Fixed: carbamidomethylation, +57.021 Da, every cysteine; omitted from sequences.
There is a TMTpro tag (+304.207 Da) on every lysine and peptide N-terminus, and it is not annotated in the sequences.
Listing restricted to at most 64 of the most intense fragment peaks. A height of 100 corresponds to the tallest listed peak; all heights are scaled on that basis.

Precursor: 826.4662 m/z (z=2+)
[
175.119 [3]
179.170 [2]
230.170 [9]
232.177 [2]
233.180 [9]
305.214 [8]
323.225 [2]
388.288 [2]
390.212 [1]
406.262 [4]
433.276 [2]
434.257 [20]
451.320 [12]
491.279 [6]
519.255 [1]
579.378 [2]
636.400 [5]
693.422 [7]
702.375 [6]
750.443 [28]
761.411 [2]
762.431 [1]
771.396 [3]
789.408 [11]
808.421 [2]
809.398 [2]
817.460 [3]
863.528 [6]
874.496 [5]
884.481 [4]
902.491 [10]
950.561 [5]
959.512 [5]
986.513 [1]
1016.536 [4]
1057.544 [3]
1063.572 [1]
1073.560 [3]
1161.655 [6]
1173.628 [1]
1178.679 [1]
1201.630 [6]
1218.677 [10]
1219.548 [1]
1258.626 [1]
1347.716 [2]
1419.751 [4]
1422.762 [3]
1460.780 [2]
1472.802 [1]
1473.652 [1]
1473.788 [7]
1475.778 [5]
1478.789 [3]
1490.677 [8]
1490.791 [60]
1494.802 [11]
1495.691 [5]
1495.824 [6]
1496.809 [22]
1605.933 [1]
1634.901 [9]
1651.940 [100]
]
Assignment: EGPNSIGGGQK (confidence 0.99)
Chemical formula: C58[13C]14H120N16[15N]4O23
Precursor error: -0.5 ppm
Species: Python bivittatus
Order taken from the database: P3-N4
Ions assigned: 305.214: tag ion; 406.262: a1; 434.257: b1; 451.320: y1; 491.279: b2; 579.378: y2; 636.400: y3; 693.422: y4; 702.375: b4; 750.443: y5; 761.411: a5; 771.396: b5-18; 789.408: b5; 817.460: p-18^2+; 863.528: y6; 874.496: a6; 884.481: b6-18; 902.491: b6; 950.561: y7; 959.512: b7; 1016.536: b8; 1073.560: b9; 1161.655: y9; 1218.677: y10

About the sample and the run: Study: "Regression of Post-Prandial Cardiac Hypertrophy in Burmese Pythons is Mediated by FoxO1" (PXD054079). Material from Python bivittatus was analysed. For digestion, trypsin was used. These spectra were measured on Q Exactive HF-X. The software merged each recognised isotope cluster into one peak at charge 1.